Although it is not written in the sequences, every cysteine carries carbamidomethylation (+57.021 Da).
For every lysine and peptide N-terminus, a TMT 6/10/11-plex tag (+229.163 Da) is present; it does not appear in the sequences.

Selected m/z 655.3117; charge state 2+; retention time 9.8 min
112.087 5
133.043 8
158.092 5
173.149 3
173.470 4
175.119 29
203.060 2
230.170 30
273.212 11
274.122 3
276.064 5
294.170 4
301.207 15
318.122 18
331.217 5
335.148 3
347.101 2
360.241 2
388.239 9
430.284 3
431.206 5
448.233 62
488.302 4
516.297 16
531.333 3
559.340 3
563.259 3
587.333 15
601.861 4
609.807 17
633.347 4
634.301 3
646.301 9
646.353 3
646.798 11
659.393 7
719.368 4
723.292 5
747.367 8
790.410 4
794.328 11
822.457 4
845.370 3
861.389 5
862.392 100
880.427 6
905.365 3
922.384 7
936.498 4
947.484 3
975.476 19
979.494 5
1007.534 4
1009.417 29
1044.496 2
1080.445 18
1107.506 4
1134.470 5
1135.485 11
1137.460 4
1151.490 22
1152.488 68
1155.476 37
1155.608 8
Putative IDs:
1) ASQACDLCR 99%
Modifications: only the fixed ones
Precursor mass error: -2.2 ppm
Matched intensity: 63%
Backbone bonds with an ion: 8 of 8
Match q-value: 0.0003
Species: Chaetomium thermophilum
Order not shown by the fragments: none
Explained peaks:
112.087 5 imm R-NH3
133.043 8 imm C(cam)
158.092 5 y1-NH3
173.149 3 ?
173.470 4 ?
175.119 29 y1
203.060 2 ?
230.170 30 cleaved tag
273.212 11 a1
274.122 3 internal-LC
276.064 5 internal-CD
294.170 4 ?
301.207 15 b1
318.122 18 y2-NH3
331.217 5 ?
335.148 3 y2
347.101 2 internal-ACD
360.241 2 a2
388.239 9 b2
430.284 3 ?
431.206 5 y3-NH3
448.233 62 y3
488.302 4 a3
516.297 16 b3
531.333 3 ?
559.340 3 a4
563.259 3 y4
587.333 15 b4
601.861 4 ?
609.807 17 ?
633.347 4 ?
634.301 3 ?
646.301 9 parent-H2O²⁺
646.353 3 ?
646.798 11 parent-NH3²⁺
659.393 7 ?
719.368 4 a5
723.292 5 y5
747.367 8 b5
790.410 4 ?
794.328 11 y6
822.457 4 ?
845.370 3 b6-NH3
861.389 5 ?
862.392 100 b6
880.427 6 ?
905.365 3 y7-NH3
922.384 7 y7
936.498 4 ?
947.484 3 a7
975.476 19 b7
979.494 5 ?
1007.534 4 ?
1009.417 29 y8
1044.496 2 ?
1080.445 18 ?
1107.506 4 ?
1134.470 5 ?
1135.485 11 ?
1137.460 4 ?
1151.490 22 ?
1152.488 68 ?
1155.476 37 ?
1155.608 8 ?

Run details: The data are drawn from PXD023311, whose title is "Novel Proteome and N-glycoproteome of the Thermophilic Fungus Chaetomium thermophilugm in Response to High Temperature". Origin (species): Thermochaetoides thermophila. Sample conditions: strain: CGMCC 3.17990; material: mycelium; medium: CCM medium; time: 3 days growth; temperature: 30, 50 and 55 °C mixed in one TMT set; fraction: 13. For digestion, trypsin was used. Acquisition details: instrument Q Exactive Plus, fragmentation HCD.